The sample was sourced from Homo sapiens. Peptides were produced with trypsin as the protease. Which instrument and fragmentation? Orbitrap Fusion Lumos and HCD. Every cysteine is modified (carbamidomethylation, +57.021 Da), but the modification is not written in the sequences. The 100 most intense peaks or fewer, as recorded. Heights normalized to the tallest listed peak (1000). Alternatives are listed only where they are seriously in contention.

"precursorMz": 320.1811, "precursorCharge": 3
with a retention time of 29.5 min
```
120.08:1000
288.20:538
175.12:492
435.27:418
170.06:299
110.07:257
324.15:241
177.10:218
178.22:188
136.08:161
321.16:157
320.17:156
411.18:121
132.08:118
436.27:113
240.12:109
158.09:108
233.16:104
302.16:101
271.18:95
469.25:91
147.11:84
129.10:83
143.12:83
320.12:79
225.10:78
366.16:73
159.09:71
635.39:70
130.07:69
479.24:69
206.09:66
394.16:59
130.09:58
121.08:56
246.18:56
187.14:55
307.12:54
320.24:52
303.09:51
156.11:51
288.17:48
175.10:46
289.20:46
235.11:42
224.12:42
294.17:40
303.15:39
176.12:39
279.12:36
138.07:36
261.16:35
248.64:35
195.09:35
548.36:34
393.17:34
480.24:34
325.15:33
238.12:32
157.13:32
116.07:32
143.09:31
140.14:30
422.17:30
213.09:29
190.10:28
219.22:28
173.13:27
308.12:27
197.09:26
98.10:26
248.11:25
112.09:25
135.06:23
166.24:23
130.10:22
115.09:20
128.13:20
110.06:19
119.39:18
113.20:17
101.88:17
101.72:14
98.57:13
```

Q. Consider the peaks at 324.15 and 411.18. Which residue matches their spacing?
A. Subtraction gives 87.03, which matches the residue mass of serine (S) (87.03).

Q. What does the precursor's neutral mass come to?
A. (m/z − 1.00728) × 3 = 957.521 Da.

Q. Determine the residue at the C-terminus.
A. Arginine [R].

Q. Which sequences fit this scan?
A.
  WHSLFLR, confident, 99%

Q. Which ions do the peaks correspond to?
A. 110.07 = imm. H, 112.09 = imm. R-NH3, 120.08 = imm. F, 121.08 = imm. F 13C, 158.09 = y1-NH3, 159.09 = imm. W, 175.12 = y1, 176.12 = y1 13C, 197.09 = b3-H2O^2, 206.09 = b3^2, 225.10 = internal-HS, 233.16 = internal-LF-CO, 261.16 = internal-LF, 271.18 = y2-NH3, 288.20 = y2, 289.20 = y2 13C, 324.15 = b2, 325.15 = b2 13C, 393.17 = b3-H2O, 411.18 = b3, 435.27 = y3, 436.27 = y3 13C, 548.36 = y4, 635.39 = y5

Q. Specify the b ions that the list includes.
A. b2 and b3.